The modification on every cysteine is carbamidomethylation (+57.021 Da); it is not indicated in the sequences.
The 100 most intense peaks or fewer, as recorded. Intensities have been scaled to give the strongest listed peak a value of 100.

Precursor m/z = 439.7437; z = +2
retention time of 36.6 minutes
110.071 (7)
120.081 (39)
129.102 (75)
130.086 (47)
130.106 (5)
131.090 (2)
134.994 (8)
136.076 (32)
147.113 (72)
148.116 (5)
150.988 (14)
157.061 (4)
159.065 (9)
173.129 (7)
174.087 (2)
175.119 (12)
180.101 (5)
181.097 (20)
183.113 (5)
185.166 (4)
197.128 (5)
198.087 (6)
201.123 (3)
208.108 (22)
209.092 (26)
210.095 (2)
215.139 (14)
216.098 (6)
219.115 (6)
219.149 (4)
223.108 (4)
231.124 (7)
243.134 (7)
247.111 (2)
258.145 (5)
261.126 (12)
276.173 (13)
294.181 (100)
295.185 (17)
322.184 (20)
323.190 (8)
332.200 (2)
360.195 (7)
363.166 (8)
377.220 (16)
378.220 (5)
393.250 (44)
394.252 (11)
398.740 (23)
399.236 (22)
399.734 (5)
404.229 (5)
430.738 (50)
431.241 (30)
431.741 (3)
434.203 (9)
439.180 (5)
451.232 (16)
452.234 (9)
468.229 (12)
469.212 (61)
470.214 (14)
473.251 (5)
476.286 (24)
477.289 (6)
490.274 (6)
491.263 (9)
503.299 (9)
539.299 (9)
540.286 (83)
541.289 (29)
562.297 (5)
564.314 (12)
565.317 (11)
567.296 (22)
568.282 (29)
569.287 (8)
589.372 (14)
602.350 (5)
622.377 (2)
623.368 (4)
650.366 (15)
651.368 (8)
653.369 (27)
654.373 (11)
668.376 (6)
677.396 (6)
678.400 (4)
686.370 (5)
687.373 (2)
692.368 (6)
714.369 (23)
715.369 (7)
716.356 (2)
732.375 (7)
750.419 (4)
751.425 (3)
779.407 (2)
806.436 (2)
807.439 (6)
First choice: QPIM(ox)VFK
ID confidence: 0.99
Modified residues: oxidation on M4; Formula: C41H67N9O10S; Monoisotopic mass: 877.4732 Da; Precursor mass error: -0.4 ppm; Matched intensity: 67%; Bond coverage: 6 of 6; Source protein: E3 ubiquitin-protein ligase COP1 (COP1, Q8NHY2)
Interpreted peaks:
m/z 120.081: Imm-F
m/z 129.102: y1-H2O
m/z 130.086: y1-NH3
m/z 130.106: y1-H2O M+1
m/z 131.090: y1-NH3 M+1
m/z 147.113: y1
m/z 148.116: y1 M+1
m/z 208.108: b2-H2O
m/z 209.092: b2-NH3
m/z 210.095: b2-NH3 M+1
m/z 219.115: int M(ox)V-CO
m/z 247.111: int M(ox)V
m/z 261.126: int IM(ox)
m/z 276.173: y2-H2O
m/z 294.181: y2
m/z 295.185: y2 M+1
m/z 360.195: int IM(ox)V
m/z 393.250: y3
m/z 394.252: y3 M+1
m/z 430.738: p-H2O 2+
m/z 431.241: p-H2O 2+ M+1
m/z 431.741: p-H2O 2+ M+2
m/z 468.229: b4-H2O
m/z 469.212: b4-NH3
m/z 470.214: b4-NH3 M+1
m/z 476.286: y4-CH4SO
m/z 477.289: y4-CH4SO M+1
m/z 540.286: y4
m/z 541.289: y4 M+1
m/z 567.296: b5-H2O
m/z 568.282: b5-NH3
m/z 569.287: b5-NH3 M+1
m/z 589.372: y5-CH4SO
m/z 653.369: y5
m/z 654.373: y5 M+1
m/z 668.376: b6-CH4SO
m/z 714.369: b6-H2O
m/z 715.369: b6-H2O M+1
m/z 732.375: b6
m/z 750.419: y6
m/z 751.425: y6 M+1

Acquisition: The sample derives from Homo sapiens. The enzyme used for digestion was trypsin. Fragmentation was carried out by HCD.